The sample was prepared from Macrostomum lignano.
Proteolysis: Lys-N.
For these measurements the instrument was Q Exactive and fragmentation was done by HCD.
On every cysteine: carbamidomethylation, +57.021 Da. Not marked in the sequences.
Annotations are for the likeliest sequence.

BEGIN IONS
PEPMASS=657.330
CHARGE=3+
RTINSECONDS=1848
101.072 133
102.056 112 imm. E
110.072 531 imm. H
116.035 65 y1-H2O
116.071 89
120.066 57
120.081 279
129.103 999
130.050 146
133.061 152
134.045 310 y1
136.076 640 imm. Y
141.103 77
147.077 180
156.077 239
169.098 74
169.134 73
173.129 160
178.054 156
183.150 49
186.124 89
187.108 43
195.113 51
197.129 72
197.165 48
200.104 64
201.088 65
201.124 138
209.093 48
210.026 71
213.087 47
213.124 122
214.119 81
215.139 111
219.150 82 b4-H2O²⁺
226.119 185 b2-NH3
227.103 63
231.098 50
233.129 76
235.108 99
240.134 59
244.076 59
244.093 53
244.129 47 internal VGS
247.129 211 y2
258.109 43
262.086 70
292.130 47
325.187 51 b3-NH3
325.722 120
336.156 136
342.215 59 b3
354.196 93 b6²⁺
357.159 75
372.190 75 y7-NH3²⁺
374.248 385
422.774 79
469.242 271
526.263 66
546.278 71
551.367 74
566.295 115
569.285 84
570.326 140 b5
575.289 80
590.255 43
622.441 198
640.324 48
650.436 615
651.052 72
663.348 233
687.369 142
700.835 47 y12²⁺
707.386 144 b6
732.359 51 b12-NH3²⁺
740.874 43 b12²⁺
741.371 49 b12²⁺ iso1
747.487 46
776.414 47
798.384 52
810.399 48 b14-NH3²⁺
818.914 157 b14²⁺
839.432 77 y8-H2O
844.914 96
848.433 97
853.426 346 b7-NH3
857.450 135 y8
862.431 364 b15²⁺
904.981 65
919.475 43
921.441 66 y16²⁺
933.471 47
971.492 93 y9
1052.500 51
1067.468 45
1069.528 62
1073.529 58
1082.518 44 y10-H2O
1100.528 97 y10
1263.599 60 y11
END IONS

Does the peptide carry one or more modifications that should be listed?
No, nothing to report.

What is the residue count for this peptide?
It contains 17 residues.

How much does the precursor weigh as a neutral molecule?
Neutral mass = 3 × (m/z − 1.00728) = 1968.968 Da.

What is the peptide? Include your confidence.
KNVLDHYENPRNVGSLD
Confidence in the match: 99%

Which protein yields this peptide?
Uncharacterized protein (BOX15_Mlig025566g2, A0A267E2K0), residues 28 to 44.

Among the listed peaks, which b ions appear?
b3, b5, b6, b12, b14 and b15.

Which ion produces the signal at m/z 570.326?
m/z 570.326 is due to b5, that is, the first 5 residues (KNVLD), charge 1+.

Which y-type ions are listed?
y1, y2, y8, y9, y10, y11, y12 and y16.